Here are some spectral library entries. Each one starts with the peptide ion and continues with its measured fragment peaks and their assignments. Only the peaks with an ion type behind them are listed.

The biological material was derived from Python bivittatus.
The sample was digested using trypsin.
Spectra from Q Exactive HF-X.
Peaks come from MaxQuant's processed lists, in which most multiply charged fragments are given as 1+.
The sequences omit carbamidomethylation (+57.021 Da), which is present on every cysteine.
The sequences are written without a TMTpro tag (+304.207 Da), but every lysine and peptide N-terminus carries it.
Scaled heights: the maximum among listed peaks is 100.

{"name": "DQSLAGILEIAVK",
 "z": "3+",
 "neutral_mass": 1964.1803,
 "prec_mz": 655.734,
 "data": {"143.118": [4, "int(GI-CO)"],"171.113": [1, "int(GI)"],"185.128": [2, "int(LA)"],"215.139": [3, "int(LE-CO)"],"227.176": [1, "int(IL)"],"242.150": [2, "int(LAG)"],"243.134": [13, "int(LE)"],"284.197": [2, "int(GIL)"],"305.214": [3, "whole tag"],"314.171": [1, "int(EIA)"],"356.218": [2, "int(ILE)"],"413.240": [1, "int(GILE)"],"420.241": [2, "b(1)"],"451.320": [44, "y(1)"],"548.300": [3, "b(2)"],"550.388": [32, "y(2)"],"607.339": [1, "a(3)"],"617.321": [4, "b(3)-H2O"],"621.425": [28, "y(3)"],"635.332": [11, "b(3)"],"720.422": [1, "a(4)"],"730.405": [9, "b(4)-H2O"],"734.510": [12, "y(4)"],"748.416": [16, "b(4)"],"819.452": [29, "b(5)"],"845.541": [1, "y(5)-H2O"],"863.552": [7, "y(5)"],"876.474": [100, "b(6)"],"961.562": [6, "a(7)"],"976.635": [3, "y(6)"],"989.558": [41, "b(7)"],"1102.642": [9, "b(8)"],"1231.685": [8, "b(9)"]}}
Confidence: almost certain

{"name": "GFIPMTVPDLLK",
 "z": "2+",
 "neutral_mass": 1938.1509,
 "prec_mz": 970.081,
 "data": {"120.081": [3, "imm F"],"213.087": [4, "int(PD)"],"305.214": [14, "whole tag"],"312.138": [6, "int(PMT-H2O)"],"326.171": [4, "int(PDL)"],"330.148": [5, "int(PMT)"],"362.236": [16, "b(1)"],"429.217": [4, "int(PMTV)"],"439.255": [3, "int(PDLL)"],"451.320": [40, "y(1)"],"481.310": [14, "a(2)"],"509.304": [81, "b(2)"],"564.404": [15, "y(2)"],"594.394": [27, "a(3)"],"622.389": [100, "b(3)"],"677.488": [27, "y(3)"],"792.514": [3, "y(4)"],"850.482": [12, "b(5)"],"889.568": [92, "y(5)"],"933.519": [7, "b(6)-H2O"],"951.530": [17, "b(6)"],"988.637": [7, "y(6)"],"1022.600": [3, "a(7)"],"1032.587": [12, "b(7)-H2O"],"1050.599": [23, "b(7)"],"1089.684": [8, "y(7)"],"1262.674": [6, "b(9)"],"1299.761": [4, "y(9)-H2O"],"1317.777": [49, "y(9)"],"1488.840": [2, "b(11)"],"1939.163": [34, "precursor"]}}
Confidence: almost certain

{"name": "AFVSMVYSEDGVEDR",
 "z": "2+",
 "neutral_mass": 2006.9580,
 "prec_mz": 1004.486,
 "data": {"112.087": [2, "imm R-NH3"],"120.081": [2, "imm F"],"136.076": [3, "imm Y"],"158.092": [3, "y(1)-NH3"],"175.119": [28, "y(1)"],"273.119": [2, "y(2)-NH3"],"290.146": [13, "y(2)"],"305.214": [9, "whole tag"],"348.256": [8, "a(1)"],"376.251": [22, "b(1)"],"495.325": [3, "a(2)"],"523.320": [17, "b(2)"],"575.278": [70, "y(5)"],"594.394": [4, "a(3)"],"622.388": [14, "b(3)"],"673.279": [2, "y(6)-NH3"],"690.305": [7, "y(6)"],"691.409": [2, "b(4)-H2O"],"709.420": [10, "b(4)"],"812.464": [2, "a(5)"],"819.348": [2, "y(7)"],"822.449": [4, "b(5)-H2O"],"840.461": [11, "b(5)"],"906.379": [6, "y(8)"],"911.533": [2, "a(6)"],"939.530": [13, "b(6)"],"1069.443": [8, "y(9)"],"1102.593": [5, "b(7)"],"1168.512": [6, "y(10)"],"1299.552": [5, "y(11)"],"1386.583": [17, "y(12)"],"1433.689": [9, "b(10)"],"1485.652": [9, "y(13)"],"1632.720": [13, "y(14)"],"2007.964": [100, "precursor"]}}
Confidence: almost certain